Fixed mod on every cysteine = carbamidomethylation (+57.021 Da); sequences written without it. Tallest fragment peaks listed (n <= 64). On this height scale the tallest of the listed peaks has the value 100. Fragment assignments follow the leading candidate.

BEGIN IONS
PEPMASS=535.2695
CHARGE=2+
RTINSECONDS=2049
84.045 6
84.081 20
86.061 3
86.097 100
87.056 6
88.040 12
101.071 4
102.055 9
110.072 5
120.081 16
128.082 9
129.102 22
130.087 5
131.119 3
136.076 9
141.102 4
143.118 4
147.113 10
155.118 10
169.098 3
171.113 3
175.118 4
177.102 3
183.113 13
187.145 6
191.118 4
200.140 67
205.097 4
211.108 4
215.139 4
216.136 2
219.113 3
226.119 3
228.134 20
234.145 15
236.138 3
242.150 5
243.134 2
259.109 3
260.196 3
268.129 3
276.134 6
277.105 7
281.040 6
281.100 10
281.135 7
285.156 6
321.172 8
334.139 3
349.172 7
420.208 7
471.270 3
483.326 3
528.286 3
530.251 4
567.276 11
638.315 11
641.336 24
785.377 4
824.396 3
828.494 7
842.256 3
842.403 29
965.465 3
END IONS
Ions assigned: 147.113 y1, 234.145 y2, 349.172 y3, 420.208 y4, 567.276 y5, 638.315 y6, 785.377 y7, 842.403 y8, 228.134 b2, 285.156 b3, 129.102 y1-18, 130.087 y1-17, 216.136 y2-18, 824.396 y8-18, 211.108 b2-17, 268.129 b3-17, 87.056 a1, 200.140 a2, 143.118 internal LG-28, 171.113 internal LG, 177.102 internal GF-28, 191.118 internal FA-28, 205.097 internal GF, 219.113 internal FA, 276.134 internal GFA, 334.139 internal FAD, 84.081 K-17 immonium, 86.097 L/I immonium, 88.040 D immonium, 120.081 F immonium
Rank 1: NLGFAFADSK - high, 99%
Formula: C49H72N12O15; Calculated mass: 1068.5240 Da; Share of listed intensity explained: 67%; Cleavages seen: 8 of 9; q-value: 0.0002; Organism: Anaerostipes caccae; Precursor neutral mass: 1068.524 Da

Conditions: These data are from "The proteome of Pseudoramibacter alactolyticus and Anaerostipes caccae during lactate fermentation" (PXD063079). Organisms in this study: Anaerostipes caccae and Pseudoramibacter alactolyticus. Experimental condition: material: cells; time: mid-exponential phase. The peptides come from proteins digested with trypsin. Mass spectrometer Q Exactive, fragmentation HCD.